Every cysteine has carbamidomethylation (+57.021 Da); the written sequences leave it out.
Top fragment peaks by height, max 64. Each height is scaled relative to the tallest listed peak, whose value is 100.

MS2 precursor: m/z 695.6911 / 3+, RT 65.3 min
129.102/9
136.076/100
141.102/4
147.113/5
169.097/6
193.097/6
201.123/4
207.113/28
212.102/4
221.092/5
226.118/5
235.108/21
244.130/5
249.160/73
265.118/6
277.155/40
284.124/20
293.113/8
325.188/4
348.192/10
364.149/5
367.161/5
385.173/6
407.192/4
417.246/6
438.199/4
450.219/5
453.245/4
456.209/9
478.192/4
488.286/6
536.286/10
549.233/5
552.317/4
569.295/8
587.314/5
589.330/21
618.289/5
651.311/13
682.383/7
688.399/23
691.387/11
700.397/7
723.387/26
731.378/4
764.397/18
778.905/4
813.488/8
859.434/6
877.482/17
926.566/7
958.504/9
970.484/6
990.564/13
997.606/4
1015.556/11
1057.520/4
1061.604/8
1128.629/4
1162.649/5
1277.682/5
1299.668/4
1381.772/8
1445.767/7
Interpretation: LYAYEPADTALLLDNM[Oxidation]KK
Estimated confidence: very high, 99%
Chemical formula: C94H149N21O30S | Error: +0.7 ppm | Share of listed intensity explained: 74% | Backbone bonds with an ion: 12 of 17 | Protein match: Anterior gradient protein 2 homolog (AGR2, O95994) | Organism: Homo sapiens | Residues whose order the peaks leave open: L1-Y2, Y4-E5, P6-A7, N15-K17
Labelled peaks: 147.113 -> y1; 536.286 -> y4; 651.311 -> y5; 764.397 -> y6; 877.482 -> y7; 990.564 -> y8; 1061.604 -> y9; 1162.649 -> y10; 1277.682 -> y11; 1445.767 -> y13; 723.387 -> y13^2; 277.155 -> b2; 348.192 -> b3; 129.102 -> y1-H2O; 587.314 -> y5-CH4SO; 700.397 -> y6-CH4SO; 813.488 -> y7-CH4SO; 926.566 -> y8-CH4SO; 997.606 -> y9-CH4SO; 1381.772 -> y13-CH4SO; 691.387 -> y13-CH4SO^2; 778.905 -> y14-H2O^2; 249.160 -> a2; 141.102 -> PA-CO internal; 169.097 -> PA internal; 207.113 -> YA-CO internal; 235.108 -> YA internal; 265.118 -> YE-CO internal; 284.124 -> PAD internal; 293.113 -> YE internal; 364.149 -> AYE internal; 385.173 -> PADT internal; 456.209 -> PADTA internal; 569.295 -> PADTAL internal; 136.076 -> immonium Y
Likely also present: DKYPNLQVIGGNVVTAAQAK (3+), giving 244.130 -> b2; 407.192 -> b3; 417.246 -> y4; 488.286 -> y5; 589.330 -> y6; 618.289 -> b5; 688.399 -> y7; 859.434 -> b7; 958.504 -> b8; 1015.556 -> y11; 1299.668 -> b12

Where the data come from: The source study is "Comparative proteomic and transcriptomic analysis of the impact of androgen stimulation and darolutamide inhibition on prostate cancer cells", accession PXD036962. Source organism: Homo sapiens. The sample: strain: VCaP; material: prostate cancer cell line. The sample was digested using trypsin. Measured on Q Exactive Plus (HCD).